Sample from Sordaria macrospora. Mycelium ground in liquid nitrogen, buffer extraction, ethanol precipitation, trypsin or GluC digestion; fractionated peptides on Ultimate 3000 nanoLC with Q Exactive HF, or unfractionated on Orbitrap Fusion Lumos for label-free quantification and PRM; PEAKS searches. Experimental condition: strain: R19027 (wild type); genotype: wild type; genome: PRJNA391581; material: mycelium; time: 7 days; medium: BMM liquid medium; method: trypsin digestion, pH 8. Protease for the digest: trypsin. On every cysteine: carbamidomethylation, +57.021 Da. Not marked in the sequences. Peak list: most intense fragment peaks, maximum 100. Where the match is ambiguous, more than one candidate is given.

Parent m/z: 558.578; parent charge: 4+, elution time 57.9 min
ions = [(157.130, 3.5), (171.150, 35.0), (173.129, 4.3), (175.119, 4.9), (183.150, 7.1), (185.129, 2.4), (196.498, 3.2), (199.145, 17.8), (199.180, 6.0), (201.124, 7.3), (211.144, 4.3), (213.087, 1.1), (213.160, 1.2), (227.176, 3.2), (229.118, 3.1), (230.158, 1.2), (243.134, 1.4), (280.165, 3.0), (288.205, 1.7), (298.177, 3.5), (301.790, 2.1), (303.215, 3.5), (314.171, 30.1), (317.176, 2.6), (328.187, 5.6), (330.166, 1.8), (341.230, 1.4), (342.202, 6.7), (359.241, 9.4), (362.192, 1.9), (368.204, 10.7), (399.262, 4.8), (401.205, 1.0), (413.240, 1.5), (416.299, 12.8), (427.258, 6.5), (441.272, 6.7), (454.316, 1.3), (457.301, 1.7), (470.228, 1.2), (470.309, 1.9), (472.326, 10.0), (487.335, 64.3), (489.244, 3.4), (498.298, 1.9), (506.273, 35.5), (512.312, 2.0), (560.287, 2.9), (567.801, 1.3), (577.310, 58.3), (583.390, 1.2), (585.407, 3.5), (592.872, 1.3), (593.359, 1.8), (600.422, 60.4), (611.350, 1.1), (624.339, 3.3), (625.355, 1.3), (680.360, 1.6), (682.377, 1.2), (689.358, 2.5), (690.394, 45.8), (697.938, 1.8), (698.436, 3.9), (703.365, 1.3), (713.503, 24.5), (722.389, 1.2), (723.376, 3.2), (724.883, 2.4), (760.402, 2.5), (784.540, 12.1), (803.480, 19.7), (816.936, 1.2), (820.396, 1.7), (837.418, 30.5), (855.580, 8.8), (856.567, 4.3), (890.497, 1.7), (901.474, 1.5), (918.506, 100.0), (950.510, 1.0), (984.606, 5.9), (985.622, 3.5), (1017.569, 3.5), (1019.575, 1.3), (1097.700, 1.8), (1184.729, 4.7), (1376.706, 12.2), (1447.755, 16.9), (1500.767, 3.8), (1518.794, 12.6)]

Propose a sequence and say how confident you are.
NPRPKEDPLSLEAALIAIRK
Certainty: 99%

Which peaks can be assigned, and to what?
303.215 y(2)+, 416.299 y(3)+, 487.335 y(4)+, 600.422 y(5)+, 713.503 y(6)+, 784.540 y(7)+, 855.580 y(8)+, 984.606 y(9)+, 1097.700 y(10)+, 1184.729 y(11)+, 592.872 y(11)++, 697.938 y(13)++, 368.204 b(3)+, 593.359 b(5)+, 722.389 b(6)+, 837.418 b(7)+, 567.801 b(10)++, 624.339 b(11)++, 1376.706 b(12)+, 1447.755 b(13)+, 1518.794 b(14)+, 470.309 y(4)-NH3+, 583.390 y(5)-NH3+, 820.396 b(7)-NH3+, 680.360 b(12)-NH3++, 1500.767 b(14)-H2O+, 280.165 internal PLS-H2O, 298.177 internal PLS, 314.171 internal LEA, 330.166 internal SLE, 341.230 internal AIR, 401.205 internal SLEA, 454.316 internal IAIR, 470.228 internal PKED, 723.376 internal PRPKED

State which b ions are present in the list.
b3, b5, b6, b7, b10, b11, b12, b13 and b14.

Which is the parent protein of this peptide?
UBC core domain-containing protein (SMACR_03355, A0A8S8ZEU0), residues 194 to 213.

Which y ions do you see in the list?
y2, y3, y4, y5, y6, y7, y8, y9, y10, y11 and y13.

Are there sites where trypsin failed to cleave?
Yes: after K5 and R19 (2 in all).